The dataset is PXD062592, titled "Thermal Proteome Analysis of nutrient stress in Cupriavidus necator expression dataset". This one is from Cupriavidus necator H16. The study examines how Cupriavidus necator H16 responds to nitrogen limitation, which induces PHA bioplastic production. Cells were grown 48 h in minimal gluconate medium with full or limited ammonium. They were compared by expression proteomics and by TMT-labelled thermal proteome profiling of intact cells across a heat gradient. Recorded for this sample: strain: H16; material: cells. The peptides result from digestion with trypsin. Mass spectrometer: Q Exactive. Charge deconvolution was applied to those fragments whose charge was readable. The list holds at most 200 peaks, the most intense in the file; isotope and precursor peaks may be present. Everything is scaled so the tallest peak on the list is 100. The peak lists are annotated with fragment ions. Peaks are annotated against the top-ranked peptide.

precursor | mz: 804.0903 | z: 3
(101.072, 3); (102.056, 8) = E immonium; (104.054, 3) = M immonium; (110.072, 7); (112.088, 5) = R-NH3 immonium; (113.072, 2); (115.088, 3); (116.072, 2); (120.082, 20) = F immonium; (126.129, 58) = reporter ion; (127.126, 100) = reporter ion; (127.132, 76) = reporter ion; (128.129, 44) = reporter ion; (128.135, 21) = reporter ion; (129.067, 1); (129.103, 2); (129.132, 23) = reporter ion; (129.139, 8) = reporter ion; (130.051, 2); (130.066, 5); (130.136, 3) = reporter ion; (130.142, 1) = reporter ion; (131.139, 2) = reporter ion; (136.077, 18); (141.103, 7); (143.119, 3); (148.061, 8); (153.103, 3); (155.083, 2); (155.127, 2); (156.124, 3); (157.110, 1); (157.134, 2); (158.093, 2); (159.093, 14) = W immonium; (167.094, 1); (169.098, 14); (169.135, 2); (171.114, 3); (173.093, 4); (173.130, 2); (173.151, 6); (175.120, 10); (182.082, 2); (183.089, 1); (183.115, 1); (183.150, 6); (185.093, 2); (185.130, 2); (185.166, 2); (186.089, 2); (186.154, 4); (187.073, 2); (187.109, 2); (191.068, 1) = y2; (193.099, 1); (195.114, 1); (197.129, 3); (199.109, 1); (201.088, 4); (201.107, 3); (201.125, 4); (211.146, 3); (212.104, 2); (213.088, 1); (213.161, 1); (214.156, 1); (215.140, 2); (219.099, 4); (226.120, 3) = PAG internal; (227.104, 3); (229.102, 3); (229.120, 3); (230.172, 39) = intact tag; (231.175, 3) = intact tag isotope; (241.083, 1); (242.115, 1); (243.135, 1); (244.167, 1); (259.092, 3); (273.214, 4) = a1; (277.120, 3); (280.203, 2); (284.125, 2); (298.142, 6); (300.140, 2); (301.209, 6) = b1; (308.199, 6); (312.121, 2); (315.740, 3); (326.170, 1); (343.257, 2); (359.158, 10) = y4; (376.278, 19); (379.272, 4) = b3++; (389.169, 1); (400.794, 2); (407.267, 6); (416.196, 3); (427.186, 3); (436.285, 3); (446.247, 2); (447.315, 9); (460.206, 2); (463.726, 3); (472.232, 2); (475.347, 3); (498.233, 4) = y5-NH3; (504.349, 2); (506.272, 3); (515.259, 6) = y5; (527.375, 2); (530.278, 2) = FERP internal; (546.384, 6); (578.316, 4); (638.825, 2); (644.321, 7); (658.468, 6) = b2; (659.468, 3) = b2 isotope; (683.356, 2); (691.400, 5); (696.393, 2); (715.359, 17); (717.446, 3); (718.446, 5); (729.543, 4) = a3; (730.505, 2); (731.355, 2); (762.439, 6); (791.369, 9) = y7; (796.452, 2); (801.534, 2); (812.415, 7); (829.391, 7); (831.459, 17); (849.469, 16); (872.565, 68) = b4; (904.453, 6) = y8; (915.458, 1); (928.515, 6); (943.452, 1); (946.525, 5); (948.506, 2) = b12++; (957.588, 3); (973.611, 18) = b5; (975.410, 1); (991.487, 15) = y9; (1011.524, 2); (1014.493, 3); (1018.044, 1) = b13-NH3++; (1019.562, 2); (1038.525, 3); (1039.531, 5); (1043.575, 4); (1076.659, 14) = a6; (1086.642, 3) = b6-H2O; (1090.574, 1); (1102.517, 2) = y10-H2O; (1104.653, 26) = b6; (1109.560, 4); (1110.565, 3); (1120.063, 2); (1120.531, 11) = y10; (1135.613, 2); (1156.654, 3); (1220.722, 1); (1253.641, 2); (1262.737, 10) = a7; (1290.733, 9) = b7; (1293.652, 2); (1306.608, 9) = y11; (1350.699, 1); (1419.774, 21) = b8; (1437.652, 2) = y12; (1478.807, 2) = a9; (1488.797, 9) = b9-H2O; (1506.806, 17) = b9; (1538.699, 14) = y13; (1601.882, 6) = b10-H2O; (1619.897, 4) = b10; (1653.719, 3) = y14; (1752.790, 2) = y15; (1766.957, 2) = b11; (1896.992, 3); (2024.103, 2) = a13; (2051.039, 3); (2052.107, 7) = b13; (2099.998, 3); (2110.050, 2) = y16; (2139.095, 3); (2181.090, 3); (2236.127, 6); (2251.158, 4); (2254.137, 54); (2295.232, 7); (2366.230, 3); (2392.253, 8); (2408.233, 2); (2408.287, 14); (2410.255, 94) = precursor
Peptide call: [+229.1629]-AK[+229.1629]VDTMWESLFERPAGN[+0.9840] [99%]
PTMs: a TMT 6/10/11-plex tag on the N-terminus, a TMT 6/10/11-plex tag on K2 and deamidation on N17; Formula: C102[13C]8H170N24[15N]2O32S; Calculated mass: 2409.2404 Da; Error: +3.6 ppm; Share of listed intensity explained: 60%; Backbone bonds with an ion: 14 of 16; Organism: Cupriavidus necator; Neutral mass: 2409.249 Da; Residues the ladder does not order: P14-A15, G16-N17